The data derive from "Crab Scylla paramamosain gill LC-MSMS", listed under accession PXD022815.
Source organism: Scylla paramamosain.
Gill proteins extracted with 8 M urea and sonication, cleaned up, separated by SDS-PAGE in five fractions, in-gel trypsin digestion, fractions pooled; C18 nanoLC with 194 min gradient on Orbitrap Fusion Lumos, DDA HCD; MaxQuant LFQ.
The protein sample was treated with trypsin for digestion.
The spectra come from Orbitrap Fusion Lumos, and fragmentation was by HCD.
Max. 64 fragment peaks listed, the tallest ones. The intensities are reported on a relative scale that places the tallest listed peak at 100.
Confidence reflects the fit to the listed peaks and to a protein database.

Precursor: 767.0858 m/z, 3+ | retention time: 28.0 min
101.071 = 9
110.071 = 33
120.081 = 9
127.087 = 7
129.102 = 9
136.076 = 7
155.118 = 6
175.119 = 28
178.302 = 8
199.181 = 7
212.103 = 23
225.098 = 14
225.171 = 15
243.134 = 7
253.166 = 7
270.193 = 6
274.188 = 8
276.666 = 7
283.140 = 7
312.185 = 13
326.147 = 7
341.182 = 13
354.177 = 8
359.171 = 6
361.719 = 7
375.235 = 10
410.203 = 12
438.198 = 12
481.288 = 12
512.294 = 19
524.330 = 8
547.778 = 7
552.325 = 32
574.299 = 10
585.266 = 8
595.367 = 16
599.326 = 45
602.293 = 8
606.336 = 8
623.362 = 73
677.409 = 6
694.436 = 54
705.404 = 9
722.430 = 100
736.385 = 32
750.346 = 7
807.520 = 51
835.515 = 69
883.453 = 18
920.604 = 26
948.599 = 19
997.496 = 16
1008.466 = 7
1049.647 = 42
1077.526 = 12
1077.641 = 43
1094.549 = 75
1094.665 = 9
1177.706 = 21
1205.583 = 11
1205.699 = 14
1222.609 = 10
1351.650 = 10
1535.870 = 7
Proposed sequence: RIPNAAVLLEQPNFHSHTVR
Confidence in the match: 99%
Lower-ranked matches: -
Modified residues: none; Molecular formula: C102H163N33O28; Mass error: +0.5 ppm; Cleavages seen: 17 of 19; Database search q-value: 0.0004; Observed mass: 2298.236 Da; Order not shown by the fragments: R1-I2, P3-N4
Matched peaks:
101.071 = 9 (immonium Q)
110.071 = 33 (immonium H)
120.081 = 9 (immonium F)
127.087 = 7 (b2-NH3++)
129.102 = 9 (none)
136.076 = 7 (none)
155.118 = 6 (none)
175.119 = 28 (y1+)
178.302 = 8 (none)
199.181 = 7 (none)
212.103 = 23 (internal PN)
225.098 = 14 (internal HS)
225.171 = 15 (none)
243.134 = 7 (internal LE)
253.166 = 7 (b2-NH3+)
270.193 = 6 (b2+)
274.188 = 8 (y2+)
276.666 = 7 (b5++)
283.140 = 7 (internal PNA)
312.185 = 13 (b6++)
326.147 = 7 (internal SHT)
341.182 = 13 (none)
354.177 = 8 (internal PNAA)
359.171 = 6 (internal PNF)
361.719 = 7 (b7++)
375.235 = 10 (y3+)
410.203 = 12 (none)
438.198 = 12 (none)
481.288 = 12 (b4+)
512.294 = 19 (y4+)
524.330 = 8 (a5+)
547.778 = 7 (y9++)
552.325 = 32 (b5+)
574.299 = 10 (none)
585.266 = 8 (none)
595.367 = 16 (a6+)
599.326 = 45 (y5+)
602.293 = 8 (none)
606.336 = 8 (b6-NH3+)
623.362 = 73 (b6+)
677.409 = 6 (none)
694.436 = 54 (a7+)
705.404 = 9 (b7-NH3+)
722.430 = 100 (b7+)
736.385 = 32 (y6+)
750.346 = 7 (none)
807.520 = 51 (a8+)
835.515 = 69 (b8+)
883.453 = 18 (y7+)
920.604 = 26 (a9+)
948.599 = 19 (b9+)
997.496 = 16 (y8+)
1008.466 = 7 (none)
1049.647 = 42 (a10+)
1077.526 = 12 (y9-NH3+)
1077.641 = 43 (b10+)
1094.549 = 75 (y9+)
1094.665 = 9 (none)
1177.706 = 21 (a11+)
1205.583 = 11 (y10-NH3+)
1205.699 = 14 (b11+)
1222.609 = 10 (y10+)
1351.650 = 10 (y11+)
1535.870 = 7 (none)